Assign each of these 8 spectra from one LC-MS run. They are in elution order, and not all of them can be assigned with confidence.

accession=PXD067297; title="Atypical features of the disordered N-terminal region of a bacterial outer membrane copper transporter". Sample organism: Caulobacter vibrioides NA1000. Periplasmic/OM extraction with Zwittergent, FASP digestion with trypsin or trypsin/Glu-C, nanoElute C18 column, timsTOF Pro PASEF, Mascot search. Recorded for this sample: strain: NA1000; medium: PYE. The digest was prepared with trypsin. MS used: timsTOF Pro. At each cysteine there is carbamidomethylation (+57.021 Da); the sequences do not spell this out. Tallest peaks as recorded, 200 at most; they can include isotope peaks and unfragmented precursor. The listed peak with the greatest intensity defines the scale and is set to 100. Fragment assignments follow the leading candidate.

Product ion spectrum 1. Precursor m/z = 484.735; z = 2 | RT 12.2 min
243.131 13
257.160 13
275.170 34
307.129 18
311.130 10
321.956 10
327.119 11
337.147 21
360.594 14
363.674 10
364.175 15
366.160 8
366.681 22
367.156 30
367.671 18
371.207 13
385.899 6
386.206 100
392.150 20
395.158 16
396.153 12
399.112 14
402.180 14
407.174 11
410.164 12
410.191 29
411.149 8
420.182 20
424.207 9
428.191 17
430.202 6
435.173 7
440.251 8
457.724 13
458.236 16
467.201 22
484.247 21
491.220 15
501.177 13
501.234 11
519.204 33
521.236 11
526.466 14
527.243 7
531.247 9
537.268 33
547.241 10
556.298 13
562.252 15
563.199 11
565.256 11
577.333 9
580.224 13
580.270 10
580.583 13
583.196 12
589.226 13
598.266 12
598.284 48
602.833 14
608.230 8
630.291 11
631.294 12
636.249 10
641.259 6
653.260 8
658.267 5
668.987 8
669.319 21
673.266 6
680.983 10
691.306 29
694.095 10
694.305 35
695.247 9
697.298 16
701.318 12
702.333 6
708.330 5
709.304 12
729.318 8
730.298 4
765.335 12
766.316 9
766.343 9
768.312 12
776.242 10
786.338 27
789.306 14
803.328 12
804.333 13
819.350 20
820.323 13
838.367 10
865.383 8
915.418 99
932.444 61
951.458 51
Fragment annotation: 275.170 y3, 527.243 y5, 598.284 y6, 363.674 y7^2+, 428.191 y8^2+, 243.131 b2, 694.305 b6, 765.335 b7, 257.160 y3-H2O, 410.164 y4-H2O, 411.149 y4-NH3, 580.270 y6-H2O, 708.330 y7-H2O, 709.304 y7-NH3, 838.367 y8-NH3, 804.333 b8-H2O, 766.343 b7 isotope
Peptide call: LEQAVEAGK plus an aluminium ion in place of three protons (+23.958 Da), site not determined
Conf.: very likely

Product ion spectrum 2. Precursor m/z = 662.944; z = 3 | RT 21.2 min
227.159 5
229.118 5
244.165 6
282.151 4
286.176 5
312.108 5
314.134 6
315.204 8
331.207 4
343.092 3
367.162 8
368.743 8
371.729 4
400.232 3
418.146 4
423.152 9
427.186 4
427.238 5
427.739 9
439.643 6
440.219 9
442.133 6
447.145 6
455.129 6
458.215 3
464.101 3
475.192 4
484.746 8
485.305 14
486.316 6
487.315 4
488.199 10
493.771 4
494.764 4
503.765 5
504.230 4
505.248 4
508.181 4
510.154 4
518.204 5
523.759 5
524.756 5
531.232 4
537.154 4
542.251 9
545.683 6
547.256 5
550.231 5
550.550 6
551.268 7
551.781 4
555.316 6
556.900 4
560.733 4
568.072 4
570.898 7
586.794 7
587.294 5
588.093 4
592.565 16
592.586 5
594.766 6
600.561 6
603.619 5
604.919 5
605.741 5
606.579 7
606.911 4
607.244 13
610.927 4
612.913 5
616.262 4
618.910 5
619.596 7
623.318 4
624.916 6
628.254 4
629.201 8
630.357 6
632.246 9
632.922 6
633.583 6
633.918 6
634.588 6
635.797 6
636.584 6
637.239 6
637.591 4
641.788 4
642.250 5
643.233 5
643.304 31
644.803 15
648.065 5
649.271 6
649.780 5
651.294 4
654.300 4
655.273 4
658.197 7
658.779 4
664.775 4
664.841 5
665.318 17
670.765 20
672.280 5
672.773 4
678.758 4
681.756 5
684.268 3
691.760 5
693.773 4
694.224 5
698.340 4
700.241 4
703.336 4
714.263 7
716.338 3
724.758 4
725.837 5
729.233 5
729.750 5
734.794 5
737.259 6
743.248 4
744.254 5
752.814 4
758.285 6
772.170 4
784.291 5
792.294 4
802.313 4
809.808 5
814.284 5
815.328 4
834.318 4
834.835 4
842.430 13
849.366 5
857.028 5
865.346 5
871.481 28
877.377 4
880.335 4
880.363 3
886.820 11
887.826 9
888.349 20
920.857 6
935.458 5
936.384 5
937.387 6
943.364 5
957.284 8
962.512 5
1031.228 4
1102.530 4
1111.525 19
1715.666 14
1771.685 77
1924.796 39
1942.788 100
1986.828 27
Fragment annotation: 244.165 y2, 315.204 y3, 485.305 y5, 371.729 y7^2+, 871.481 y8, 551.268 y10^2+, 586.794 y11^2+, 725.837 y13^2+, 809.808 y14^2+, 1715.666 y15, 537.154 b5, 920.857 b17^2+, 427.238 y8-H2O^2+, 427.739 y8-NH3^2+, 635.797 y12-NH3^2+, 743.248 b13-NH3^2+, 587.294 y11^2+ isotope
Peptide call: AVTPDYDADDEKEAVAPK with an iron(III) ion in place of three protons (+52.911 Da) (unlocalised)
Conf.: toss-up

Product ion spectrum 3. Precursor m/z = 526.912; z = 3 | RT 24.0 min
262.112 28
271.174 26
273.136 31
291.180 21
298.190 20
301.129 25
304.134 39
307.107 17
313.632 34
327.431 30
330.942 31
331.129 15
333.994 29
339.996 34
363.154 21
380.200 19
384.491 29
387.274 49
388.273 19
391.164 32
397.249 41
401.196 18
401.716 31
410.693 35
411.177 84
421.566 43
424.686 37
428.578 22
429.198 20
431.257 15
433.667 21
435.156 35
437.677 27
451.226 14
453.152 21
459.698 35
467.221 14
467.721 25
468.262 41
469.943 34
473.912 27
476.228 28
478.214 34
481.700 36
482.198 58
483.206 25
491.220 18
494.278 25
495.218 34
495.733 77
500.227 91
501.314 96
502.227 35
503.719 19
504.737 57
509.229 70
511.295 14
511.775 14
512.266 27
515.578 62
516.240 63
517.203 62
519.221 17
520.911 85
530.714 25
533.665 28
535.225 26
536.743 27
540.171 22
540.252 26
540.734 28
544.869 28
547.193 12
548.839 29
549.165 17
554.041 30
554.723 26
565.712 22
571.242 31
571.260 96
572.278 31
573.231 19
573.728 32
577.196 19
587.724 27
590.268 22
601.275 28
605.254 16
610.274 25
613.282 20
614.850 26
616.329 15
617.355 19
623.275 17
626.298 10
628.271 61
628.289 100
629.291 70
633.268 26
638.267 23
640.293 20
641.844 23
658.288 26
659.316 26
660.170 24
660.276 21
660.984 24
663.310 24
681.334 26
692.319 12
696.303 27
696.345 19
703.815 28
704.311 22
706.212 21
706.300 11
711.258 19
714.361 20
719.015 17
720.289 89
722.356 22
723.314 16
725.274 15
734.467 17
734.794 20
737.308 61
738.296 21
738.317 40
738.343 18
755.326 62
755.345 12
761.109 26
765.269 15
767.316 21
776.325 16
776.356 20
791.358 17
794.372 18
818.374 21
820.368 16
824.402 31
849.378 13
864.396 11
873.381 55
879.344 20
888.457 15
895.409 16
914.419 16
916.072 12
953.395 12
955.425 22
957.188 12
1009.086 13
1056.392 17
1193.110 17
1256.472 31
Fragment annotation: 387.274 y3, 501.314 y4, 640.293 y5, 755.326 y6, 476.228 y8^2+, 504.737 y9^2+, 540.252 y10^2+, 301.129 b2, 500.227 b4, 571.260 b5, 628.289 b6, 824.402 b8, 271.174 y2-NH3, 623.275 y5-NH3, 737.308 y6-H2O, 738.296 y6-NH3, 467.221 y8-H2O^2+, 467.721 y8-NH3^2+, 495.733 y9-H2O^2+, 411.177 b3-H2O, 610.274 b6-H2O, 530.714 b10-H2O^2+, 587.724 b11-H2O^2+, 273.136 a2, 401.196 a3, 520.911 prec-H2O^3+, 629.291 b6 isotope, 738.317 y6-H2O isotope
Peptide call: HYQAAGPVDDNVLR + an aluminium ion in place of three protons (+23.958 Da) (site open)
Conf.: very likely

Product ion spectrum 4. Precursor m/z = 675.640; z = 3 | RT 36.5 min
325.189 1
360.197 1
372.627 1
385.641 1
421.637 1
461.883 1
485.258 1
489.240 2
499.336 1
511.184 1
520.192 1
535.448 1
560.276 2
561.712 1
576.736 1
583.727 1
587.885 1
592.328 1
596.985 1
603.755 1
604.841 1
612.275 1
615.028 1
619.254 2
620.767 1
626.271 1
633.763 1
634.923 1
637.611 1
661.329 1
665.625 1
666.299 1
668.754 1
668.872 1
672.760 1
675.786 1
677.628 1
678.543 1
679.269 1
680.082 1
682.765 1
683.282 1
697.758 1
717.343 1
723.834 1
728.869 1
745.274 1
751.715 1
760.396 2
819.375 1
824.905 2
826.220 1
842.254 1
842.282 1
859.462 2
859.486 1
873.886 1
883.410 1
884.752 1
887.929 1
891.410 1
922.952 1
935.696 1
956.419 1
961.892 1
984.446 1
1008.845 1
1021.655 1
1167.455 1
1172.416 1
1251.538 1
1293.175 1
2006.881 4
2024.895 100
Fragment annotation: 360.197 y3, 489.240 y4, 560.276 y5, 661.329 y6, 760.396 y7, 859.462 y8, 592.328 y11^2+, 717.343 y13^2+, 891.410 y16^2+, 842.282 b7, 485.258 y9-H2O^2+, 2024.895 prec
Peptide call: NEFNSPDPVQVVTAEQGR with a potassium ion in place of a proton (+37.956 Da) (unlocalised)
Conf.: toss-up

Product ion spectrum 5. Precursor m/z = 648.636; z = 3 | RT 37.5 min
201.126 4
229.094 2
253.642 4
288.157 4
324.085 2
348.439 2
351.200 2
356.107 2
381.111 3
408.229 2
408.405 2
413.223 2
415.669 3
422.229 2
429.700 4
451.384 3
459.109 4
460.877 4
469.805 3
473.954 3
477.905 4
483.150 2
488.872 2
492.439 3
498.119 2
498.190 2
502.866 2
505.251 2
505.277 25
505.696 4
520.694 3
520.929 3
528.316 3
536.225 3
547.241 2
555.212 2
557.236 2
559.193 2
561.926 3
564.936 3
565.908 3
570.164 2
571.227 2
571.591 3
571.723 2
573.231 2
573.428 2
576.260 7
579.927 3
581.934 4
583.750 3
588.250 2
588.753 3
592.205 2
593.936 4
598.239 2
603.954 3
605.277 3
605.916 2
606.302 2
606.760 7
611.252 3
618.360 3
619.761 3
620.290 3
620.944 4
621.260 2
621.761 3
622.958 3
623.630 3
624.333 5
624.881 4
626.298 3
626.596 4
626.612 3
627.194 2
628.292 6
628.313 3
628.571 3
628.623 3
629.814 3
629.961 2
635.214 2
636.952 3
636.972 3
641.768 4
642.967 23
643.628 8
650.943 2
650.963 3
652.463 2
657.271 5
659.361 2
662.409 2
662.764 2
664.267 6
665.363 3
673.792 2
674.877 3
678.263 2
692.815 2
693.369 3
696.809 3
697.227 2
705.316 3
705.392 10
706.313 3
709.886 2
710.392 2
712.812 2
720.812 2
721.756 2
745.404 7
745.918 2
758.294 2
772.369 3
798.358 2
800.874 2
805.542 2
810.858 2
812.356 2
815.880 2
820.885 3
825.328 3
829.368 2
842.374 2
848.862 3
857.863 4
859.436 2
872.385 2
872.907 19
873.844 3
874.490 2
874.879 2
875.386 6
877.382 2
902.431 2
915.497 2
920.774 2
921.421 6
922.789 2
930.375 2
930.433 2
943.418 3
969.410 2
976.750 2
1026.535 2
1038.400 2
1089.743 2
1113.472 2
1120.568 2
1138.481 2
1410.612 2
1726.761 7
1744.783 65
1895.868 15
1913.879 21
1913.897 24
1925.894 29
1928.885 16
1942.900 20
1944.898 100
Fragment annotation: 351.200 y3, 408.229 y4, 505.277 y5, 618.360 y6, 705.392 y7, 624.333 y12^2+, 872.385 y17^2+, 201.126 b2, 288.157 b3, 697.227 b7, 825.328 b8, 915.497 y9-H2O, 665.363 y13-NH3^2+, 1726.761 y17-NH3, 611.252 b12-H2O^2+, 642.967 prec-NH3^3+
Peptide call: SISDAAVKGEEVSIPGFGK and an iron(III) ion in place of three protons (+52.911 Da), position not fixed by the fragments
Conf.: toss-up

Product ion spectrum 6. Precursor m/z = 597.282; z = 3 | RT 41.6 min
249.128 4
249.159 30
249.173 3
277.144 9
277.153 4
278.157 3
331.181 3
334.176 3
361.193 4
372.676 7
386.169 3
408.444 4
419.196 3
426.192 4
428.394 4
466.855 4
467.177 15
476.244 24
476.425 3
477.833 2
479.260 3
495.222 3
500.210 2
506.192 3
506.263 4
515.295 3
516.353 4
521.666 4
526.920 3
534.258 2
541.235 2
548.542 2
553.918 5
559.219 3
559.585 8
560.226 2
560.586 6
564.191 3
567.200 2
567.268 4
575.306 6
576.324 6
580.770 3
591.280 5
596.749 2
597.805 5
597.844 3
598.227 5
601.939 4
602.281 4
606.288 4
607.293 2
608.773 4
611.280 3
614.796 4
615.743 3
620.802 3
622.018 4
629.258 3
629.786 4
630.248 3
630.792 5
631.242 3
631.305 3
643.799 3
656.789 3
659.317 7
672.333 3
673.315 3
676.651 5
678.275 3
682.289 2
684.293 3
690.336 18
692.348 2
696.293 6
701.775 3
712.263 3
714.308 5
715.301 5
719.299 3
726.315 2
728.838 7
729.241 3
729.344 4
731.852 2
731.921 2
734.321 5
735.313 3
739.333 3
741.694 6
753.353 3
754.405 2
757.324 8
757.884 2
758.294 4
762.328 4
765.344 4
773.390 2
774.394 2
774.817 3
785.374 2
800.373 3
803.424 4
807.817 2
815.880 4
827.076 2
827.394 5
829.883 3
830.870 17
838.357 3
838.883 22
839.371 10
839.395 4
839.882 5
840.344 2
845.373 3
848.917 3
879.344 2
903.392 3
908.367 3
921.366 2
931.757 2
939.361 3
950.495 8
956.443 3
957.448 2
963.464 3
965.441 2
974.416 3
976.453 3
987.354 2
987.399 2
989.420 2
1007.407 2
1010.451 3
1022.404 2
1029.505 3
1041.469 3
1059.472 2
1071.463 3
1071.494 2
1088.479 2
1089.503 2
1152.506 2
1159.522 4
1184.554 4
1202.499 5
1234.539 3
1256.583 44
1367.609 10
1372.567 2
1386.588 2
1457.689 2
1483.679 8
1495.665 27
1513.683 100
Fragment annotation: 476.244 y6, 575.306 y7, 714.308 y8, 827.394 y9, 1088.479 y11, 1159.522 y12, 1256.583 y13, 728.838 y15^2+, 1513.683 y16, 838.883 y17^2+, 559.585 y17^3+, 277.153 b2, 334.176 b3, 534.258 b5, 631.305 b6, 963.464 b9, 696.293 y8-H2O, 956.443 y10-H2O, 1071.463 y11-NH3, 1367.609 y14-H2O, 1495.665 y16-H2O, 829.883 y17-H2O^2+, 249.159 a2, 506.263 a5, 591.280 prec-H2O^3+, 729.344 y15^2+ isotope, 957.448 y10-H2O isotope
Peptide call: LYGAEPANFLDVGGGASK and an aluminium ion in place of three protons (+23.958 Da), position not fixed by the fragments
Conf.: very likely

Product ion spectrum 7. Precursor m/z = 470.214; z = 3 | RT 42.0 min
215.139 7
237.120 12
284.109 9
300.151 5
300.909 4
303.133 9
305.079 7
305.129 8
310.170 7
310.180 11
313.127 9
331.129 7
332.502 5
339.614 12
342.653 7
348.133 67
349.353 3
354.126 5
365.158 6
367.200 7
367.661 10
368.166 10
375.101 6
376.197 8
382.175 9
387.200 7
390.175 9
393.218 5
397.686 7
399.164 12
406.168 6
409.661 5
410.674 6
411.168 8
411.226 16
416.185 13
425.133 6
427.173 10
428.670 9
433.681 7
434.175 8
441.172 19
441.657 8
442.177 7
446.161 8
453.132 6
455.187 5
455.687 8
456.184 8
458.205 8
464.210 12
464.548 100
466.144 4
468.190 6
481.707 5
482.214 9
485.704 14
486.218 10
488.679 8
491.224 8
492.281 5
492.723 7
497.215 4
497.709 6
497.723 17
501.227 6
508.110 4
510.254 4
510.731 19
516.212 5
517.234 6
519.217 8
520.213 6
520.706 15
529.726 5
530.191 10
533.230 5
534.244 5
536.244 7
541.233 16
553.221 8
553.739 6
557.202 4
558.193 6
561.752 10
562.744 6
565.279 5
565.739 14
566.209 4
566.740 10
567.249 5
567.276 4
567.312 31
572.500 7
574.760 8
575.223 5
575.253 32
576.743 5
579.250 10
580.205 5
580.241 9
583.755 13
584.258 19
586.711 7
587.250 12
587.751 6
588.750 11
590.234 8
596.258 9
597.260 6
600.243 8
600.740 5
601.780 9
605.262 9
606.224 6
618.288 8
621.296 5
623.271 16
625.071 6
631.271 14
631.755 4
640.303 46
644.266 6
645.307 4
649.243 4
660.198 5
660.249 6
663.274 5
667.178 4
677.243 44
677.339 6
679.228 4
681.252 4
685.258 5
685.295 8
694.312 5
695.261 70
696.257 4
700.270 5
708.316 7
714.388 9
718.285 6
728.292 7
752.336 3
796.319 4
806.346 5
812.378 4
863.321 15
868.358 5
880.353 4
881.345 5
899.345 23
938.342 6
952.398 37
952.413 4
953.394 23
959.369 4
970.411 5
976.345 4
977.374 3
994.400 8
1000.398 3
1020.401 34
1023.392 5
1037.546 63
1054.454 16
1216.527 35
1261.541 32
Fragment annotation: 310.180 y2, 411.226 y3, 567.312 y5, 714.388 y6, 434.175 y7^2+, 583.755 y10^2+, 640.303 y11^2+, 695.261 b6, 899.345 b8, 393.218 y3-H2O, 492.281 y4-H2O, 482.214 y8-NH3^2+, 510.731 y9-NH3^2+, 574.760 y10-H2O^2+, 575.253 y10-NH3^2+, 677.243 b6-H2O, 881.345 b8-H2O, 215.139 a2, 464.210 prec-H2O^3+, 464.548 prec-NH3^3+, 453.132 internal-EGLD(ca), 584.258 y10^2+ isotope
Peptide call: ELEGLDFGVTYK and a calcium ion in place of two protons (+37.947 Da), position not fixed by the fragments
Conf.: very likely

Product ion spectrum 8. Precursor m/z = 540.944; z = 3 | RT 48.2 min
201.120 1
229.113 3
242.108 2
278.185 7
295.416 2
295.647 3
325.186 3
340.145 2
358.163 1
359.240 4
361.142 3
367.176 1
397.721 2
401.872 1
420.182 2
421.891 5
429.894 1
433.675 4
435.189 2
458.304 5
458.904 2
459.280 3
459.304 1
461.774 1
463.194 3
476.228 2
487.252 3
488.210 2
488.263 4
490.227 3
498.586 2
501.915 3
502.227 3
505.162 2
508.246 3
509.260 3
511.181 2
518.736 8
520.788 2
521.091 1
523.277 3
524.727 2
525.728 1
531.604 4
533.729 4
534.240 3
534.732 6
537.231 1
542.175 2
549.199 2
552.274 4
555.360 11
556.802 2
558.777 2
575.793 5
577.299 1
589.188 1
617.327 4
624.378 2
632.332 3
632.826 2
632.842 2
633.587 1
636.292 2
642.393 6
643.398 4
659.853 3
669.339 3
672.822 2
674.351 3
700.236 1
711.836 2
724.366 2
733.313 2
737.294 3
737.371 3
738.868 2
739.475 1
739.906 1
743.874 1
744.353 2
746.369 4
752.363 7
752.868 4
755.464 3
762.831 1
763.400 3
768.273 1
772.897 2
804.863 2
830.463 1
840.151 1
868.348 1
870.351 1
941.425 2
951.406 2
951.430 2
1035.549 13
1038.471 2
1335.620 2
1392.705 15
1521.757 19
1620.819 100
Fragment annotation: 359.240 y3, 458.304 y4, 555.360 y5, 278.185 y5^2+, 642.393 y6, 1035.549 y9, 575.793 y10^2+, 632.332 y11^2+, 421.891 y11^3+, 1392.705 y12, 1521.757 y13, 358.163 b3, 624.378 y6-H2O, 752.363 y13-H2O^2+, 340.145 b3-H2O, 201.120 a2, 1620.819 prec, 459.304 y4 isotope, 643.398 y6 isotope, 752.868 y13-H2O^2+ isotope
Peptide call: VEELDLELSPVLAR with a calcium ion in place of two protons (+37.947 Da) (unlocalised)
Conf.: very likely